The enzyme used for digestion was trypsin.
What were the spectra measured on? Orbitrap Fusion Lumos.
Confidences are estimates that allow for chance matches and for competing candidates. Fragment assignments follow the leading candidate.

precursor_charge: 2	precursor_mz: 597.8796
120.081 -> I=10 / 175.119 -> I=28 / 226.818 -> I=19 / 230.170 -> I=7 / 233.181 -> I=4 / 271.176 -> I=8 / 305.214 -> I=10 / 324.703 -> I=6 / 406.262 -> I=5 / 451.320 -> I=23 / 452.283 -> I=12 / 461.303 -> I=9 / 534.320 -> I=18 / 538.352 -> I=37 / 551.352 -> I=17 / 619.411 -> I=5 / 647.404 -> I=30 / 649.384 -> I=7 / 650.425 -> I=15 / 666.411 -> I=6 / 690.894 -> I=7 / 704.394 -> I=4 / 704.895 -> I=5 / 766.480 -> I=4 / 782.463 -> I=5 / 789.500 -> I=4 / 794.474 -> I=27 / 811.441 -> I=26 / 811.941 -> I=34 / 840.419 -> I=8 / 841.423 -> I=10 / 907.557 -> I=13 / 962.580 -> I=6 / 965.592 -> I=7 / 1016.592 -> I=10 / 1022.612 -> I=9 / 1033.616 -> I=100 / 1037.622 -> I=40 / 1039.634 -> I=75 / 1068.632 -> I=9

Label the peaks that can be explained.
120.081 -> immonium F | 175.119 -> y1 | 271.176 -> y2-NH3 | 305.214 -> cleaved tag | 406.262 -> b1 | 534.320 -> b2 | 619.411 -> a3 | 647.404 -> b3 | 766.480 -> a4 | 789.500 -> y6 | 794.474 -> b4 | 907.557 -> b5

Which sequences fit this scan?
(tmtpro)-TQIFIIR
Assignment confidence: confident
Alternatives: none in contention

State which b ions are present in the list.
b1, b2, b3, b4 and b5.